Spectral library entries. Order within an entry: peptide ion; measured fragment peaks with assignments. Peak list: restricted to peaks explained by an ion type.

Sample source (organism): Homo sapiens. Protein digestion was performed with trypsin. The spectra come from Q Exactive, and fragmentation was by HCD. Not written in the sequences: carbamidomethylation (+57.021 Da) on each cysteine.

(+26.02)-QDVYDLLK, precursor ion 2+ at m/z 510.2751
* 101.072[5%] "immonium Q"
* 127.087[46%] "a1"
* 129.102[46%] "y1-H2O"
* 130.087[63%] "y1-NH3"
* 136.076[69%] "immonium Y"
* 147.113[69%] "y1"
* 242.114[21%] "a2"
* 253.082[34%] "b2-NH3"
* 260.197[45%] "y2"
* 270.109[39%] "b2"
* 369.176[26%] "b3"
* 373.281[28%] "y3"
* 378.166[25%] "int. DVY"
* 392.181[44%] "int. YDL"
* 488.308[45%] "y4"
* 647.268[22%] "b5"
* 651.371[100%] "y5"
* 750.438[24%] "y6"
* 865.465[5%] "y7"
Certainty: good, 90%

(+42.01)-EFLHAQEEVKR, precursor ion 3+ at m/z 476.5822
* 102.056[31%] "immonium E"
* 110.072[100%] "immonium H"
* 120.081[32%] "immonium F"
* 144.066[32%] "a1"
* 158.093[8%] "y1-NH3"
* 175.119[69%] "y1"
* 181.109[11%] "int. HA-CO"
* 201.645[16%] "y3++"
* 209.104[33%] "int. HA"
* 223.156[11%] "int. LH-CO"
* 251.151[40%] "int. LH"
* 257.161[12%] "y4-H2O++"
* 291.134[39%] "a2"
* 301.119[12%] "b2-H2O"
* 303.214[28%] "y2"
* 322.186[12%] "int. LHA"
* 332.847[14%] "y8+++"
* 386.205[10%] "y6-NH3++"
* 402.283[35%] "y3"
* 430.236[15%] "y7++"
* 470.579[9%] "precursor-H2O+++"
* 489.761[9%] "y8-H2O++"
* 490.253[10%] "y8-NH3++"
* 498.766[93%] "y8++"
* 513.316[7%] "y4-H2O"
* 531.326[26%] "y4"
* 551.263[10%] "b4-H2O"
* 555.307[27%] "y9++"
* 622.304[9%] "b5-H2O"
* 628.844[7%] "y10++"
* 660.369[34%] "y5"
* 771.403[10%] "y6-NH3"
* 788.428[28%] "y6"
* 859.465[63%] "y7"
Certainty: good, 85%